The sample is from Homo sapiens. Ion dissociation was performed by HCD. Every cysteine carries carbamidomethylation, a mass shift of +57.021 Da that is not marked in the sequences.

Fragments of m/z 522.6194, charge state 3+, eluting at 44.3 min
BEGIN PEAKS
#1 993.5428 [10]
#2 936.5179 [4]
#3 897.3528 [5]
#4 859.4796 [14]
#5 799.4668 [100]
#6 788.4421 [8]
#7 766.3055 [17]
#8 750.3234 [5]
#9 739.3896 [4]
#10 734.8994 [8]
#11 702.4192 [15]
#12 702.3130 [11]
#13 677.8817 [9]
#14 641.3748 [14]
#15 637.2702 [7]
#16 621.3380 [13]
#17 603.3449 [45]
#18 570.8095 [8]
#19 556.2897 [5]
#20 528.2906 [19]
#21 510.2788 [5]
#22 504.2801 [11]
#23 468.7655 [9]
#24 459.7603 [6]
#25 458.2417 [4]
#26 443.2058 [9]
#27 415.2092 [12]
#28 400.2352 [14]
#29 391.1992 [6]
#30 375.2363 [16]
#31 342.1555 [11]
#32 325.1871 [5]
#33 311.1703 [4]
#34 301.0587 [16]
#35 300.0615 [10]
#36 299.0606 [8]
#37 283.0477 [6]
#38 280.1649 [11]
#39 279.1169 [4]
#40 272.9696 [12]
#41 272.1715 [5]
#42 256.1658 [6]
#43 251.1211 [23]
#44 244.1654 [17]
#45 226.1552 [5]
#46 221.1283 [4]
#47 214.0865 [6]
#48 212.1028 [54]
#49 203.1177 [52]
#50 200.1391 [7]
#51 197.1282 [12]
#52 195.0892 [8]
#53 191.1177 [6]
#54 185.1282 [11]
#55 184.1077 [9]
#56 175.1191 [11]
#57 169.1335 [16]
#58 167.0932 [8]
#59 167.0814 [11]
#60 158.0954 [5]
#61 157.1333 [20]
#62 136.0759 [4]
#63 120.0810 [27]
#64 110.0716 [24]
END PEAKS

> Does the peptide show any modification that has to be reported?
No, there is none to report.

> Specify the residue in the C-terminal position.
R = arginine.

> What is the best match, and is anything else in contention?
1. PNITFGHPVVESLR (prob. 99%)

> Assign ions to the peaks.
- 110.0716: H immonium
- 120.0810: F immonium
- 158.0954: y1-NH3
- 167.0932: internal-GH-CO
- 169.1335: internal-PV-CO
- 175.1191: y1
- 184.1077: a2
- 195.0892: internal-GH
- 197.1282: internal-PV
- 212.1028: b2
- 325.1871: b3
- 342.1555: internal-FGH
- 375.2363: y3
- 400.2352: y7++
- 443.2058: internal-TFGH
- 459.7603: y8-H2O++
- 468.7655: y8++
- 504.2801: y4
- 570.8095: y10++
- 603.3449: y5
- 621.3380: y11++
- 677.8817: y12++
- 702.4192: y6
- 734.8994: y13++
- 799.4668: y7
- 936.5179: y8
- 993.5428: y9

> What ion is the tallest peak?
Assignment for m/z 799.4668: y7, i.e. the last 7 residues (PVVESLR), charge 1+.

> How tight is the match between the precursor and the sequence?
The m/z should be 522.6193 in theory, so the error is +0.1 ppm.